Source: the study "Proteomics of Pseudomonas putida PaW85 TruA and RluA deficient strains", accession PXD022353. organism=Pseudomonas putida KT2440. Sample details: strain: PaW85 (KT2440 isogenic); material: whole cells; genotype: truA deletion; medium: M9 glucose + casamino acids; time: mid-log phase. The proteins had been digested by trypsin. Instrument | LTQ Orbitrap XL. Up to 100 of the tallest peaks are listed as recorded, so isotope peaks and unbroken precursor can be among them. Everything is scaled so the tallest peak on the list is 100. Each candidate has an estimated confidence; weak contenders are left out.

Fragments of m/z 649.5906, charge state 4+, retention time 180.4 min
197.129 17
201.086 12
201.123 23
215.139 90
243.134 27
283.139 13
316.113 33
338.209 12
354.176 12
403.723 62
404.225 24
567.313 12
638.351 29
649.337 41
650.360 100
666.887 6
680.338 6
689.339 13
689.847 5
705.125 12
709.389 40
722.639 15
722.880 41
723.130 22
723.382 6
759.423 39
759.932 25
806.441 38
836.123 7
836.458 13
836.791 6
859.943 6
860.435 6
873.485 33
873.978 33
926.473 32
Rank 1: ELLLAAYHEHEAILDAPAASVSFK
Match probability: 90%
Modifications: none
Formula: C119H183N29O36
Error: -1.8 ppm
Bonds covered: 7 of 23
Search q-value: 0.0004
Species: Pseudomonas putida
Measured neutral mass: 2594.333 Da
Residues the ladder does not order: E1-L2, L3-A12, I13-D15, S20-K24
Assignments: 215.139 is a2+, 403.723 is y8++, 709.389 is y7+, 806.441 is y8+, 638.351 is y6+, 243.134 is b2+, 404.225 is y8++ iso1, 689.339 is b12++, 201.086 is int EA, 338.209 is b3-H2O+, 567.313 is y5+, 680.338 is b12-H2O++, 859.943 is b15++, 689.847 is b12++ iso1